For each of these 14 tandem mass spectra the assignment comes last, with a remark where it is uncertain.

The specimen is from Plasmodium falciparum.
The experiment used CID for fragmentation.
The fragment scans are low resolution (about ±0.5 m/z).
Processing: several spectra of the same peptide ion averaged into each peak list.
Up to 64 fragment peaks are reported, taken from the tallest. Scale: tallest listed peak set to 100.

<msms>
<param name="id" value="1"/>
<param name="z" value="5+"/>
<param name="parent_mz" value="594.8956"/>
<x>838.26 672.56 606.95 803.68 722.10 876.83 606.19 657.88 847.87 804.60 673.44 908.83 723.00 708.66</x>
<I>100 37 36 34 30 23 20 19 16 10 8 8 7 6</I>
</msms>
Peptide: VIMSAPPKDDTPIYVMGINHHQYDTK - 0.90
Monoisotopic mass: 2969.4415 Da
Bond coverage: 6 of 25
Order not fixed by the main ion series: V1-M3, S4-T11, P12-I13, G17-K26
What each peak is:
y15+++: 606.19
y10++: 606.95
y11++: 672.56
y12++: 722.10
y13++: 803.68
y23+++: 876.83

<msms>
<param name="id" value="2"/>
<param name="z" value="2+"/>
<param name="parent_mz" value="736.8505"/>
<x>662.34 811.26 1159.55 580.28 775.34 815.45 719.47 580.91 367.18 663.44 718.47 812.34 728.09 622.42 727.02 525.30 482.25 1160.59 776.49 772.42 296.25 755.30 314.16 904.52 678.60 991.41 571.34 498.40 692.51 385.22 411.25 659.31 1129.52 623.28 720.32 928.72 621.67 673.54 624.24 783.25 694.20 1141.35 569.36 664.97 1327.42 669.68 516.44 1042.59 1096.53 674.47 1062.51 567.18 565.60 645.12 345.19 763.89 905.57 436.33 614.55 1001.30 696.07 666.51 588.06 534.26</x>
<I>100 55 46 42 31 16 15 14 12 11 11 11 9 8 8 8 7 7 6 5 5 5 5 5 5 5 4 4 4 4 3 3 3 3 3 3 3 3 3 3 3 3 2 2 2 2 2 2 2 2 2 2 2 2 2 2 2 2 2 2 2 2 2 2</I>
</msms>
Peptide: [Acetyl]-ASIPASELPEC[Carbamidomethyl]EK - 0.99
Monoisotopic mass: 1471.6865 Da
Bond coverage: 6 of 12
Order not fixed by the main ion series: A1-I3, P9-K13
What each peak is:
b3-H2O+: 296.25
b3+: 314.16
b4+: 411.25
b5+: 482.25
b6+: 569.36
y10++: 580.28
y5+: 662.34
y5+ iso1: 663.44
parent-H2O++: 728.09
y6+: 775.34
y6+ iso1: 776.49
b8+: 811.26
b8+ iso1: 812.34
y7+: 904.52
y7+ iso1: 905.57
y8+: 991.41
y9+: 1062.51
y10+: 1159.55
y10+ iso1: 1160.59

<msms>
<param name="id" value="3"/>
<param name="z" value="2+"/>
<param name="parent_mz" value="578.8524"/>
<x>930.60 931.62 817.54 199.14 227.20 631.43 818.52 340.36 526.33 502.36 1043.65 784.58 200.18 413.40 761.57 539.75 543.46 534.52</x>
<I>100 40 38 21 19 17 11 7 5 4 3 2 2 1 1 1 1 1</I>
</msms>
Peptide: IILWEELIK - 0.99
Monoisotopic mass: 1155.6903 Da
Bond coverage: 6 of 8
Order not fixed by the main ion series: L7-K9
What each peak is:
a2+: 199.14
b2+: 227.20
b3+: 340.36
y4+: 502.36
b4+: 526.33
y5+: 631.43
b6+: 784.58
y6+: 817.54
y6+ iso1: 818.52
y7+: 930.60
y7+ iso1: 931.62
y8+: 1043.65

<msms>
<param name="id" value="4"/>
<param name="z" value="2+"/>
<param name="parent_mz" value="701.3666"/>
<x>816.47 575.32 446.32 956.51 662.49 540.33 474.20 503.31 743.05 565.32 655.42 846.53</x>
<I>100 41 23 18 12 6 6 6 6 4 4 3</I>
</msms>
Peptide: DDELLLQEWLK - 0.90
Monoisotopic mass: 1400.7187 Da
Bond coverage: 3 of 10
From protein: Aminopeptidase N (M1AAP, O96935)
Position in protein: 955-965
Order not fixed by the main ion series: D1-L5, L6-Q7, W9-K11
What each peak is:
y3+: 446.32
y4+: 575.32
y6+: 816.47
b8+: 956.51

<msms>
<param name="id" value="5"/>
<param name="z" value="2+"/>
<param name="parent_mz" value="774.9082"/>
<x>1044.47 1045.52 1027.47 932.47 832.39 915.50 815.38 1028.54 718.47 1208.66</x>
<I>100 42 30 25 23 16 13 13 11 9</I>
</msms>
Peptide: NNIYDVLVIPGGM[Oxidation]K - 0.60
What each peak is:
b7-NH3+: 815.38
b7+: 832.39
b9-NH3+ or y10-NH3+: 1027.47
y10+: 1044.47
y10+ iso1: 1045.52

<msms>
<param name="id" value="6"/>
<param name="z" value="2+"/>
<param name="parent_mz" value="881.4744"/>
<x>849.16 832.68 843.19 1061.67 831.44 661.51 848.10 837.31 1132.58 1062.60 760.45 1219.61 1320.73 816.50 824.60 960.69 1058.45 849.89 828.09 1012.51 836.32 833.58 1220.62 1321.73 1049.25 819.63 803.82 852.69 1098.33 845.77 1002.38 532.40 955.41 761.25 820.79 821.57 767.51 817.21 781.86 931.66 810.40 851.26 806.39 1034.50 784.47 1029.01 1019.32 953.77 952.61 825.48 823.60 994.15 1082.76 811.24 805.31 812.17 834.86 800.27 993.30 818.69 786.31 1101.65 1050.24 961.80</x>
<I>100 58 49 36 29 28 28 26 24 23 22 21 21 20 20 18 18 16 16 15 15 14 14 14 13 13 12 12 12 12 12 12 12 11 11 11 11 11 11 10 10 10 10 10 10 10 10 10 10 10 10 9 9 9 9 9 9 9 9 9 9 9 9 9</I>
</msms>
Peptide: LSQITSATEAVEMILR - 0.99
Monoisotopic mass: 1760.9342 Da
Bond coverage: 9 of 15
Order not fixed by the main ion series: L1-I4, M13-R16
What each peak is:
y4+: 532.40
y5+: 661.51
y6+: 760.45
y6+ iso1: 761.25
b8-H2O+: 784.47
y7+: 831.44
b9+: 931.66
y8+: 960.69
y8+ iso1: 961.80
y9+: 1061.67
y9+ iso1: 1062.60
b11+: 1101.65
y10+: 1132.58
y11+: 1219.61
y11+ iso1: 1220.62
y12+: 1320.73
y12+ iso1: 1321.73

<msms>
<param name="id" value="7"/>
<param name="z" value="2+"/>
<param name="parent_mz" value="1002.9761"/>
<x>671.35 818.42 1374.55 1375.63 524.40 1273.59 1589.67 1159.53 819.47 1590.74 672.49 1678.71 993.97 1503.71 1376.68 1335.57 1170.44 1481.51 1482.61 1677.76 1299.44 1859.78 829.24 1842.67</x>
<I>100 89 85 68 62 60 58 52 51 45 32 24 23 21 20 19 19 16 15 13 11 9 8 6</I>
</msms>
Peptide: NDWSQTNNNLFFTLYK - 0.90
Monoisotopic mass: 2003.9377 Da
Bond coverage: 7 of 15
Order not fixed by the main ion series: N1-W3, S4-Q5, N8-L10, T13-K16
What each peak is:
y4+: 524.40
y5+: 671.35
y5+ iso1: 672.49
y6+: 818.42
y6+ iso1: 819.47
b7-NH3+: 829.24
parent-H2O++: 993.97
y9+: 1159.53
b10-NH3+: 1170.44
y10+: 1273.59
y11+: 1374.55
y11+ iso1: 1375.63
b12+: 1481.51
b12+ iso1: 1482.61
y13+: 1589.67
y13+ iso1: 1590.74
b14-H2O+: 1677.76
b14-NH3+: 1678.71

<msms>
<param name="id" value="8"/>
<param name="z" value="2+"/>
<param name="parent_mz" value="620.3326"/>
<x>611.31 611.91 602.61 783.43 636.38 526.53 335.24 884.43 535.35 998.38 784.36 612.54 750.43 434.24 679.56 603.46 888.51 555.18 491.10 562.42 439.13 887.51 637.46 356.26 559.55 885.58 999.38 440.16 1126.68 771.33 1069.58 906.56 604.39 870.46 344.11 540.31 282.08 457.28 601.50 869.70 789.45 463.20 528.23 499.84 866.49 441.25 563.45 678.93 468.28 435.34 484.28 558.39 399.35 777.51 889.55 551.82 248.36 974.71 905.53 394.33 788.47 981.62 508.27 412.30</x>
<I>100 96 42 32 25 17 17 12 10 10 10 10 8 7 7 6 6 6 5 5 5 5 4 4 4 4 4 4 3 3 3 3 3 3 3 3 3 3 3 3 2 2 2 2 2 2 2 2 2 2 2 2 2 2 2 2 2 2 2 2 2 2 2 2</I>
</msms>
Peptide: LGANTFTTVSTK - 0.99
Monoisotopic mass: 1238.6507 Da
Bond coverage: 9 of 11
Order not fixed by the main ion series: S10-K12
What each peak is:
y3+: 335.24
b4+: 356.26
y4+: 434.24
y4+ iso1: 435.34
b5+: 457.28
y9++: 499.84
y10-H2O++: 526.53
y5+: 535.35
parent-H2O++: 611.31
y6+: 636.38
y6+ iso1: 637.46
y7+: 783.43
y7+ iso1: 784.36
b8-NH3+: 789.45
y8-H2O+: 866.49
y8+: 884.43
y8+ iso1: 885.58
b9-H2O+: 887.51
b9-NH3+: 888.51
b9-NH3+ iso1: 889.55
b9+: 905.53
y9+: 998.38
y9+ iso1: 999.38
y10+: 1069.58
y11+: 1126.68

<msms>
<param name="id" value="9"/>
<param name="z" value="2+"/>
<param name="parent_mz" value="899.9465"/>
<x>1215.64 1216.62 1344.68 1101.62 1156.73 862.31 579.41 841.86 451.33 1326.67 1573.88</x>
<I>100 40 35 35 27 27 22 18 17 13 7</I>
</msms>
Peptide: LIDLEDGFTDTQYIR - 0.90
Monoisotopic mass: 1797.8785 Da
Bond coverage: 4 of 14
Order not fixed by the main ion series: L1-L4, D6-T11, Y13-R15
What each peak is:
y3+: 451.33
y4+: 579.41
b10-H2O+: 1101.62
y10+: 1215.64
y10+ iso1: 1216.62
y11-H2O+: 1326.67
y11+: 1344.68

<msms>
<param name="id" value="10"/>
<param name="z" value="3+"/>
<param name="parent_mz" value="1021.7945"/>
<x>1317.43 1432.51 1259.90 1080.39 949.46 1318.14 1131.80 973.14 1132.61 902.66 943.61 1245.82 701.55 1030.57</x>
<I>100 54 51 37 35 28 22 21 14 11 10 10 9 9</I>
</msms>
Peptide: AETEDDDEDDYTEYKLTESIDNILVK - 0.90
Monoisotopic mass: 3062.3615 Da
Bond coverage: 7 of 25
From protein: Serine-repeat antigen protein 5 (SERA5, Q9TY95)
Position in protein: 389-414
Order not fixed by the main ion series: A1-E2, T3-E4, D6-E8, D9-L16, E18-I20, D21-K26
What each peak is:
y6+: 701.55
y24-H2O+++: 949.46
y9+: 1030.57
y18++: 1080.39
y10+: 1131.80
y10+ iso1: 1132.61
y21++: 1259.90
y22++: 1317.43
y24++: 1432.51

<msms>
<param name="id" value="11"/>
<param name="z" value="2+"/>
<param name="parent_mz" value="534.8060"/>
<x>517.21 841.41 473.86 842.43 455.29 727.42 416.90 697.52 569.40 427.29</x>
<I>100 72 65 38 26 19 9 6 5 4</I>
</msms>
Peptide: NINLIQPEK - 0.90
Monoisotopic mass: 1067.5975 Da
Bond coverage: 3 of 8
Order not fixed by the main ion series: N1-I2, I5-K9
What each peak is:
a4+: 427.29
b4+: 455.29
y6+: 727.42
y7+: 841.41
y7+ iso1: 842.43

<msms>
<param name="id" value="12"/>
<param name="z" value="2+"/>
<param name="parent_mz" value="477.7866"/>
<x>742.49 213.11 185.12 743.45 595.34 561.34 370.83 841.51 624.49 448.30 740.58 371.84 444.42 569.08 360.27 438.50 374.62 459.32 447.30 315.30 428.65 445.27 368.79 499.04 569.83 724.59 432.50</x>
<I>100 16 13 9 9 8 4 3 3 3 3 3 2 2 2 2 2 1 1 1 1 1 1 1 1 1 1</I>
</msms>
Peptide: IVFFTTVK - 0.99
Monoisotopic mass: 953.5586 Da
Bond coverage: 4 of 7
From protein: Aminopeptidase P (APP, A0A144A2H0)
Position in protein: 385-392
Order not fixed by the main ion series: T5-K8
What each peak is:
a2+: 185.12
b2+: 213.11
b3+: 360.27
y4+: 448.30
y5+: 595.34
y6+: 742.49
y6+ iso1: 743.45
y7+: 841.51

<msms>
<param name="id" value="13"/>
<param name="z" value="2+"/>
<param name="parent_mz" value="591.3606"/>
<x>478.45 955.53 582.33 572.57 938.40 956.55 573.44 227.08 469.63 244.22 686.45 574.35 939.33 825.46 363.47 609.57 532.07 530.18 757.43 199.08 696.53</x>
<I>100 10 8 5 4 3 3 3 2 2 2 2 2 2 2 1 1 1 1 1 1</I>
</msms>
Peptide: LLPTAISEIPK - 0.99
Monoisotopic mass: 1180.7067 Da
Bond coverage: 4 of 10
Order not fixed by the main ion series: P3-S7, P10-K11
What each peak is:
y2+: 244.22
y9++: 478.45
parent-H2O++: 582.33
b7+: 696.53
b8+: 825.46
y9+: 955.53
y9+ iso1: 956.55

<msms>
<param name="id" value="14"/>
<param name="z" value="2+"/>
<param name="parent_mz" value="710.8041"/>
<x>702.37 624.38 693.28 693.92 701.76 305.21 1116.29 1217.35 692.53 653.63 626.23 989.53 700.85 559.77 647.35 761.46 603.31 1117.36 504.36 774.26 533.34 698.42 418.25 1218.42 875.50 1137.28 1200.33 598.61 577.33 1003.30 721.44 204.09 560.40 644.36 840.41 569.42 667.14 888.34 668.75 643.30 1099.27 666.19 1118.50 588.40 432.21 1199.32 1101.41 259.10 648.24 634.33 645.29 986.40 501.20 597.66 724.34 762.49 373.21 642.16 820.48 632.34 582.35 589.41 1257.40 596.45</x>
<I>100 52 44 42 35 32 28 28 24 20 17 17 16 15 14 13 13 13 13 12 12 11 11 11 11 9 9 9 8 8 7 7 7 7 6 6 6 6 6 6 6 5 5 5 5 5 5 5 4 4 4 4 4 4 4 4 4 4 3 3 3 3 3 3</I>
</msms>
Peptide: [Acetyl]-MEENNNNDLTGK - 0.99
Monoisotopic mass: 1419.5936 Da
Bond coverage: 10 of 11
Order not fixed by the main ion series: G11-K12
What each peak is:
y2+: 204.09
y3+: 305.21
y4+: 418.25
b3+: 432.21
y5+: 533.34
y10++: 559.77
y11++: 624.38
a5+: 632.34
b5-H2O+: 642.16
b5-NH3+: 643.30
y6+: 647.35
y6+ iso1: 648.24
parent-H2O++: 701.76
y7+: 761.46
y7+ iso1: 762.49
b6+: 774.26
y8+: 875.50
b7+: 888.34
b8-NH3+: 986.40
y9+: 989.53
b8+: 1003.30
y10-NH3+: 1101.41
b10+: 1217.35
b10+ iso1: 1218.42
b11-NH3+: 1257.40